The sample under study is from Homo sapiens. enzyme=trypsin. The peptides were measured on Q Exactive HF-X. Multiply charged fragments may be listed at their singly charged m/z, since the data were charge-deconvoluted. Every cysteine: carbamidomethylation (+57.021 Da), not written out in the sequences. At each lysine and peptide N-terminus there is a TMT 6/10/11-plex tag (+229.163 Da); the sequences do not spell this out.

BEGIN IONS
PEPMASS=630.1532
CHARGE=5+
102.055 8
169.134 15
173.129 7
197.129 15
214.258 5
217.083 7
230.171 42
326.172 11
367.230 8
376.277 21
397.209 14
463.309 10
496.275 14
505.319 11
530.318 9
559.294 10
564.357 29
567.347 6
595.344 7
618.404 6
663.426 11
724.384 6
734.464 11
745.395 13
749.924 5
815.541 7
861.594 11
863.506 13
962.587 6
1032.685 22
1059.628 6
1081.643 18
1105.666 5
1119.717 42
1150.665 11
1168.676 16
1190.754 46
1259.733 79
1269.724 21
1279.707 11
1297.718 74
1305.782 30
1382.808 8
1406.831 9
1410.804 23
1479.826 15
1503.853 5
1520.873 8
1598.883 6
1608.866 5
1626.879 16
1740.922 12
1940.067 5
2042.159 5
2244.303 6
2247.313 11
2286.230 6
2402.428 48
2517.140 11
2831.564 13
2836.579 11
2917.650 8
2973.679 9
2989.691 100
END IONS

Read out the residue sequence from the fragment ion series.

Precursor at m/z 630.1532 and 5+, hence neutral mass 3145.730 Da.

The y-ion series, read from the C-terminus, with a start of 19.018 (water plus a proton):
y1 376.277: +357.259 = K(+229.16)
y2 505.319: +129.042 = E
y3 618.404: +113.085 = L/I
y5 1032.685: +414.281 = maybe G + K(+229.16); order not shown
y6 1119.717: +87.032 = S
y7 1190.754: +71.037 = A
y8 1305.782: +115.028 = D
y9 1406.831: +101.049 = T
y10 1520.873: +114.042 = N
MH+ - last y ion: 1625.86 = a gap of unknown composition

Reading from the N-terminal end, the b series starts at a proton (1.007):
b1 367.230: +366.223 = H with the terminal +229.16
b2 496.275: +129.045 = E
b3 595.344: +99.069 = V
b4 724.384: +129.040 = E
b5 1081.643: +357.259 = K(+229.16)
b6 1168.676: +87.033 = S
b7 1297.718: +129.042 = E
b8 1410.804: +113.086 = L/I
b10 1626.879: +216.075 = maybe D + T, or E + S; order not shown
b11 1740.922: +114.043 = N

That gives HEVEKSEL<216.075>NTDAS<414.281>LEK; these steps do not settle the rest. Leu and Ile weigh the same, so both are written L.

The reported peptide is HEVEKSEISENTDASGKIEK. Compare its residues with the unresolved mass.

Gap 216.075 -> SE (216.075)
Gap 414.281 -> GK[+229.1629] (414.279)
The whole peptide comes to 3145.728 Da, against 3145.730 measured.

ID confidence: 99%
Marked peaks:
- 102.055: imm E
- 217.083: internal-SE
- 230.171: cleaved tag
- 367.230: b1
- 376.277: y1
- 496.275: b2
- 505.319: y2
- 567.347: a3
- 595.344: b3
- 618.404: y3
- 724.384: b4
- 1032.685: y5
- 1081.643: b5
- 1119.717: y6
- 1150.665: b6-H2O
- 1168.676: b6
- 1190.754: y7
- 1269.724: a7
- 1279.707: b7-H2O
- 1297.718: b7
- 1305.782: y8
- 1382.808: a8
- 1406.831: y9
- 1410.804: b8
- 1479.826: b9-H2O
- 1503.853: y10-NH3
- 1520.873: y10
- 1598.883: a10
- 1608.866: b10-H2O
- 1626.879: b10
- 1740.922: b11